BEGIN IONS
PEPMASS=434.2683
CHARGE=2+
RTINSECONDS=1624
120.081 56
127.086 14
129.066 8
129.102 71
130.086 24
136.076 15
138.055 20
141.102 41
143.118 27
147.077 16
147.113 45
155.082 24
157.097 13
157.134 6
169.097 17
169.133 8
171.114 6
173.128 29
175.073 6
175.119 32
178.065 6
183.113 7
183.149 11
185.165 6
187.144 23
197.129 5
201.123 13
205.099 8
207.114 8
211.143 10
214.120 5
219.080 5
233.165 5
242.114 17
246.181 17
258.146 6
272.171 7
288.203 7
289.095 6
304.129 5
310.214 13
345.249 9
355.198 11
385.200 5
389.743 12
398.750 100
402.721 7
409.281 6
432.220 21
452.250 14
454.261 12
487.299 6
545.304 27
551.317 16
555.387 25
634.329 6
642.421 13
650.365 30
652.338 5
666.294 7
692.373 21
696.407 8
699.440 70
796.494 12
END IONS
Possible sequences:
1. APGSPIVVK - 99%
Chemical formula: C40H70N10O11 | Monoisotopic mass: 866.5226 Da | Bonds covered: 7 of 8 | Cleavage: one end was not made by the enzyme | Stretches of unproven order: P5-I6
Labelled peaks: y1 at 147.113 | y2 at 246.181 | y3 at 345.249 | y5 at 555.387 | y6 at 642.421 | y7 at 699.440 | y8 at 796.494 | y8^2+ at 398.750 | b2 at 169.097 | y1-18 at 129.102 | y1-17 at 130.086 | y8-18^2+ at 389.743 | a2 at 141.102 | internal PGS at 242.114 | internal PIV at 310.214 | internal GSPI at 355.198 | internal PIVV at 409.281 | internal PGSPI at 452.250 | internal PGSPIV at 551.317

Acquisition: Experimental condition: organism: Metallosphaera javensis; material: whole cells; treatment: none (host monoculture). The proteins underwent trypsin digestion. Data were collected with HCD fragmentation on Orbitrap Exploris 480.